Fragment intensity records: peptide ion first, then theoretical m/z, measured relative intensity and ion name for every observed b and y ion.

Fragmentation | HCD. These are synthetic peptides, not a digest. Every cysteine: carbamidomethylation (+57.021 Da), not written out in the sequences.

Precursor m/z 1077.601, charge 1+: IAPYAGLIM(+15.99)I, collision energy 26
- 893.480	100 "y8"
- 686.387	66 "b7"
- 799.471	48 "b8"
- 946.507	21 "b9"
- 573.303	20 "b6"
- 279.137	15 "y2"
- 392.221	13 "y3"
- 633.364	13 "y6"
- 562.327	11 "y5"
- 516.282	7 "b5"
- 964.517	5 "y9"
- 445.245	3 "b4"
- 505.305	3 "y4"
- 796.427	2 "y7"
- 282.181	1 "b3"

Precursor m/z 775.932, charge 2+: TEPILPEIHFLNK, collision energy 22
- 660.887	100 "y11++"
- 997.547	33 "y8"
- 554.318	15 "b5"
- 1110.631	7 "y9"
- 441.234	6 "b4"
- 1320.767	6 "y11"
- 231.098	5 "b2"
- 555.819	3 "y9++"
- 328.150	2 "b3"
- 658.367	2 "y5"
- 521.308	1 "y4"
- 1223.715	1 "y10"

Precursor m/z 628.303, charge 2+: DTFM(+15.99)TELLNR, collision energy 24
- 520.266	100 "y8++"
- 745.420	84 "y6"
- 892.456	60 "y7"
- 644.373	34 "y5"
- 402.246	33 "y3"
- 515.330	33 "y4"
- 289.162	31 "y2"
- 511.186	22 "b4"
- 1039.524	21 "y8"
- 217.082	15 "b2"
- 364.150	15 "b3"
- 446.731	13 "y7++"
- 175.119	9 "y1"
- 854.360	9 "b7"
- 612.233	8 "b5"
- 741.276	7 "b6"
- 967.444	7 "b8"
- 570.790	6 "y9++"

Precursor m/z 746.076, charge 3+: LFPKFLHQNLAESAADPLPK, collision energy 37
- 244.166	100 "y2"
- 454.302	51 "y4"
- 261.160	14 "b2"
- 147.113	11 "y1"
- 798.436	7 "y8"
- 927.478	7 "y9"
- 998.515	7 "y10"
- 357.250	4 "y3"
- 486.307	4 "b4"
- 640.366	4 "y6"
- 711.404	4 "y7"
- 563.314	3 "b9++"
- 569.329	3 "y5"
- 655.374	2 "b11++"
- 745.884	2 "y14++"
- 883.519	2 "b7"
- 1111.599	2 "y11"
- 1225.642	2 "y12"
- 619.856	1 "b10++"
- 988.534	1 "y18++"

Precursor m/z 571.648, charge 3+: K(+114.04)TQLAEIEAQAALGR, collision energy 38
- 487.299	100 "y5"
- 686.394	79 "y7"
- 785.415	78 "b6"
- 615.357	55 "y6"
- 416.262	54 "y4"
- 815.437	51 "y8"
- 656.373	25 "b5"
- 345.224	23 "y3"
- 232.140	20 "y2"
- 585.336	20 "b4"
- 898.499	19 "b7"
- 175.119	18 "y1"
- 472.251	17 "b3"
- 928.521	8 "y9"
- 344.193	5 "b2"
- 1027.542	5 "b8"
- 1057.564	4 "y10"
- 393.211	3 "b6++"
- 514.275	3 "b8++"
- 1098.579	3 "b9"
- 293.171	2 "b4++"
- 328.690	2 "b5++"

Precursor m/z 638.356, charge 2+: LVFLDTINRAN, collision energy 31
- 803.401	100 "y7"
- 213.160	82 "b2"
- 1063.553	76 "y9"
- 916.485	44 "y8"
- 360.228	43 "b3"
- 688.374	42 "y6"
- 474.242	27 "y4"
- 587.326	20 "y5"
- 689.387	12 "b6"
- 532.280	6 "y9++"
- 133.061	5 "y1"
- 588.339	5 "b5"
- 1162.621	4 "y10"
- 204.098	3 "y2"
- 473.312	3 "b4"
- 1072.615	3 "b9"
- 458.746	2 "y8++"
- 1143.652	2 "b10"
- 536.811	1 "b9++"

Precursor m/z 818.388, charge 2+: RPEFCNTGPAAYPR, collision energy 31
- 1364.605	100 "b12"
- 1479.669	95 "y13"
- 1201.542	74 "b11"
- 254.161	59 "b2"
- 1253.573	57 "y11"
- 1382.616	53 "y12"
- 565.756	47 "b10++"
- 272.172	46 "y2"
- 175.119	43 "y1"
- 962.415	37 "b8"
- 383.204	36 "b3"
- 601.275	32 "b11++"
- 731.383	26 "y7"
- 530.237	25 "b9++"
- 740.338	24 "y13++"
- 905.393	22 "b7"
- 435.235	20 "y3"
- 1106.505	20 "y10"
- 832.431	18 "y8"
- 481.711	16 "b8++"
- 946.474	13 "y9"
- 1130.505	13 "b10"

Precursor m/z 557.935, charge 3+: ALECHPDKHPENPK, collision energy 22
- 744.338	100 "y12++"
- 425.233	91 "y7++"
- 823.340	52 "b7"
- 584.304	50 "y5"
- 679.817	39 "y11++"
- 361.185	33 "y6++"
- 544.751	32 "b9++"
- 185.128	29 "b2"
- 531.272	28 "y9++"
- 599.802	19 "y10++"
- 714.820	13 "b12++"
- 611.261	12 "b5"
- 951.435	11 "b8"
- 292.656	10 "y5++"
- 314.171	7 "b3"
- 721.363	6 "y6"
- 244.166	4 "y2"
- 657.798	4 "b11++"
- 800.880	4 "y13++"
- 474.202	2 "b4"
- 476.221	2 "b8++"

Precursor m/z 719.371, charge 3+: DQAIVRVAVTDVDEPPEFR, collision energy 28
- 645.336	100 "y5"
- 889.405	55 "y7"
- 323.171	43 "y5++"
- 244.093	34 "b2"
- 957.010	32 "y17++"
- 774.378	30 "y6"
- 952.557	27 "b9"
- 315.130	26 "b3"
- 1168.632	26 "b11"
- 853.489	24 "b8"
- 548.283	20 "y4"
- 864.949	15 "y15++"
- 921.491	15 "y16++"
- 988.473	12 "y8"
- 322.187	10 "y2"
- 1103.500	10 "y9"
- 1204.548	10 "y10"
- 428.214	8 "b4"
- 1511.770	8 "b14"
- 427.248	7 "b8++"
- 584.820	7 "b11++"
- 1053.605	7 "b10"
- 476.782	6 "b9++"
- 683.383	6 "b6"
- 1267.700	6 "b12"
- 782.452	5 "b7"
- 1382.727	5 "b13"
- 175.119	4 "y1"
- 527.306	4 "b10++"
- 815.415	4 "y14++"
- 342.195	3 "b6++"
- 1303.616	3 "y11"
- 274.645	2 "y4++"
- 391.730	2 "b7++"
- 226.119	1 "y3++"
- 451.230	1 "y3"
- 917.963	1 "b17++"

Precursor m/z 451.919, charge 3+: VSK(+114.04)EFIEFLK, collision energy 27
- 536.308	100 "y4"
- 649.392	48 "y5"
- 407.265	34 "y3"
- 705.357	33 "b5"
- 627.840	29 "y9++"
- 796.460	28 "y6"
- 925.503	27 "y7"
- 147.113	22 "y1"
- 260.197	19 "y2"
- 584.324	16 "y8++"
- 187.108	13 "b2"
- 558.288	10 "b4"
- 325.200	8 "y5++"
- 353.182	5 "b5++"
- 398.734	4 "y6++"
- 818.441	4 "b6"
- 279.648	3 "b4++"
- 474.245	3 "b7++"
- 947.483	3 "b7"
- 429.246	2 "b3"
- 204.136	1 "y3++"

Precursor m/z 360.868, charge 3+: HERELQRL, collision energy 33
- 472.270	100 "y7++"
- 416.262	23 "y3"
- 407.748	21 "y6++"
- 267.109	19 "b2"
- 529.346	19 "y4"
- 397.201	17 "b6++"
- 212.109	15 "b3++"
- 658.388	15 "y5"
- 276.630	12 "b4++"
- 333.172	12 "b5++"
- 288.203	8 "y2"
- 132.102	6 "y1"